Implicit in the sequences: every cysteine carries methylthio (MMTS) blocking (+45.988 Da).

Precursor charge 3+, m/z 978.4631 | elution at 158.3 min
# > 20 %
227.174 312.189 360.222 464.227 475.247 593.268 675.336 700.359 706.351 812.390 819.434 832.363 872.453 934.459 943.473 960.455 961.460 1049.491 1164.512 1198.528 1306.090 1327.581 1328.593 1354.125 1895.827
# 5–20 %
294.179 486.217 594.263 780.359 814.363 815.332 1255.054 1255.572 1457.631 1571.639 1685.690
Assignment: LLPTLFTDHPLNDEYDDDLLEGMTR
Certainty: 0.99
Formula: C129H197N31O45S
Calculated mass: 2932.3801 Da
Mass error: -4.3 ppm
Explained intensity: 58%
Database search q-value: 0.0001
Protein: mRNA transport regulator MTR10 (MTR10, Q99189)
Neutral mass: 2932.367 Da
Order taken from the database: P3-T4, F6-H9, P10-L11, D13-E14, G22-R25
Assignments: 227.174 (b2+), 294.179 (internal-LPT-H2O), 312.189 (internal-LPT), 464.227 (y4+), 593.268 (y5+), 706.351 (y6+), 819.434 (y7+), 934.459 (y8+), 1049.491 (y9+), 1164.512 (y10+), 1198.528 (y20++), 1255.054 (y21++), 1255.572 (b22-NH3++), 1327.581 (y11+), 1571.639 (y13+), 1685.690 (y14+), 1895.827 (y16+)

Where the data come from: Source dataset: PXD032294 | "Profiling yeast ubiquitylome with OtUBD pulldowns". This sample is of Saccharomyces cerevisiae origin. Sample details: material: whole cell lysate, affinity pulldown eluate; medium: YPD; time: mid-exponential phase. Digested with trypsin. The measurements were made on Q Exactive.